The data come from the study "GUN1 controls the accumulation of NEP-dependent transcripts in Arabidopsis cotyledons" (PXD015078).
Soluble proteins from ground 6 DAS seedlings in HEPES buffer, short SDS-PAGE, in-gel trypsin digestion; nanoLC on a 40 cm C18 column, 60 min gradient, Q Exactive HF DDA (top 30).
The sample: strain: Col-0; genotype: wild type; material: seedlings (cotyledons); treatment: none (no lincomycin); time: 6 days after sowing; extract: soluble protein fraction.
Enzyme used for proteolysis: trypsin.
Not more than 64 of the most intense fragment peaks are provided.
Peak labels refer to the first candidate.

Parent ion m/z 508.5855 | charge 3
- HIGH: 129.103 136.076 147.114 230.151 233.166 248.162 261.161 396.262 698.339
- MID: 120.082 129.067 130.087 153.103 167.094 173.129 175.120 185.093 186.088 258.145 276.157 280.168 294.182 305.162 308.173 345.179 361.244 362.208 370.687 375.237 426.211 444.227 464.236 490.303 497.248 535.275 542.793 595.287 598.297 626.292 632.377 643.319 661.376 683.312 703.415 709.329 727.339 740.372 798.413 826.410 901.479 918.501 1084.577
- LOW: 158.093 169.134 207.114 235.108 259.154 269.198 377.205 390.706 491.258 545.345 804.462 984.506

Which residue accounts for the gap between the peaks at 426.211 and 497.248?
The two peaks differ by 71.037; this matches alanine (A), residue mass 71.037.

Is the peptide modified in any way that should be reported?
No.

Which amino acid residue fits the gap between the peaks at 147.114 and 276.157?
The gap equals 129.043 and corresponds to glutamate (E), which has a residue mass of 129.043.

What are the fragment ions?
147.114 -> y1 | 276.157 -> y2 | 377.205 -> y3 | 464.236 -> y4 | 535.275 -> y5 | 698.339 -> y6 | 426.211 -> b4 | 497.248 -> b5 | 626.292 -> b6 | 727.339 -> b7 | 826.410 -> b8 | 129.103 -> y1-H2O | 130.087 -> y1-NH3 | 258.145 -> y2-H2O | 709.329 -> b7-H2O | 598.297 -> a6 | 798.413 -> a8 | 136.076 -> immonium Y

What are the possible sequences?
#1 RPGDAETVYASTEK: very high

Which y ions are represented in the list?
y1, y2, y3, y4, y5 and y6.

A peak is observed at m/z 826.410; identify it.
mz=826.410; ion=b8; description=the first 8 residues (RPGDAETV), charge 1+

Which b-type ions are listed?
b4, b5, b6, b7 and b8.